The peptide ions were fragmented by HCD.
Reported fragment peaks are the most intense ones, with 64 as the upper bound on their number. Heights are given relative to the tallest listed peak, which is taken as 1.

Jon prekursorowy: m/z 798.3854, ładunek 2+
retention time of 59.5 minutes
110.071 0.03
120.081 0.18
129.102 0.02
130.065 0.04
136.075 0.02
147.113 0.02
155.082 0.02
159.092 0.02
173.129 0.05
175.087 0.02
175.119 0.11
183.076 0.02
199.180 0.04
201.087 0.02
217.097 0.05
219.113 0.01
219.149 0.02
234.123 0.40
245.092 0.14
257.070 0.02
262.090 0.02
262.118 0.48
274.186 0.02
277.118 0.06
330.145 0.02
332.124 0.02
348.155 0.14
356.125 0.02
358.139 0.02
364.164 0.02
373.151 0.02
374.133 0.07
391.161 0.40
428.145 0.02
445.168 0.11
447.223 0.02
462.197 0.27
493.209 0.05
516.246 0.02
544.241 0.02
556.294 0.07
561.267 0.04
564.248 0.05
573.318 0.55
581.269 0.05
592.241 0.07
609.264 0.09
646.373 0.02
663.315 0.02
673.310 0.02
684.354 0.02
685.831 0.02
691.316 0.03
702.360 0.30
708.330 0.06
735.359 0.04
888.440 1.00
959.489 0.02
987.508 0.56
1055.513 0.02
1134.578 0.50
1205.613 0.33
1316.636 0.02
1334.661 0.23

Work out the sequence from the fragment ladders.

Converting the precursor at m/z 798.3854 (2+) to neutral mass gives 1594.756 Da.

y ions in order from the C-terminus, measured from water plus a proton (19.018):
y1 175.119: +156.101 = R
y2 274.186: +99.067 = V
y ion 573.318: +299.132 = a gap (residues unknown)
y ion 702.360: +129.042 = E
y ion 888.440: +186.080 = W
y ion 987.508: +99.068 = V
y ion 1134.578: +147.070 = F
y ion 1205.613: +71.035 = A
y ion 1334.661: +129.048 = E
Gap from the last y ion to MH+: 261.10 = tentatively F + N, order unknown

Beginning at a proton (1.007), read the b ions from the N-terminus:
b2 262.118: +261.111 = tentatively F + N, order unknown
b3 391.161: +129.043 = E
b4 462.197: +71.036 = A
b5 609.264: +147.067 = F
b6 708.330: +99.066 = V

From these steps alone: (261.111 Da)EAFVWE(299.132 Da)VR.

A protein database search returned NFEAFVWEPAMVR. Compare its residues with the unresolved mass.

261.111 = NF (calculated 261.111)
299.132 = PAM (calculated 299.130)
Total: 1594.760 Da calculated, 1594.756 Da from the precursor.

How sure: 0.99
Fragment matches: 888.440 [y7]; 987.508 [y8]; 573.318 [y5]; 1134.578 [y9]; 262.118 [b2]; 234.123 [a2]; 391.161 [b3]; 1205.613 [y10]; 702.360 [y6]; 462.197 [b4]; 1334.661 [y11]; 120.081 [F immonium]; 348.155 [int(FEA)]; 245.092 [b2-NH3]; 175.119 [y1]; 445.168 [b4-NH3]; 609.264 [b5]; 556.294 [y5-NH3]; 374.133 [b3-NH3]; 592.241 [b5-NH3]; 277.118 [int(FE)]; 708.330 [b6]; 581.269 [a5]; 201.087 [int(EA)]; 684.354 [y6-H2O]; 373.151 [b3-H2O]; 330.145 [int(FEA-H2O)]; 183.076 [int(EA-H2O)]; 159.092 [W immonium]; 274.186 [y2]; 447.223 [int(EAFV)]; 1316.636 [y11-H2O]; 219.113 [int(AF)]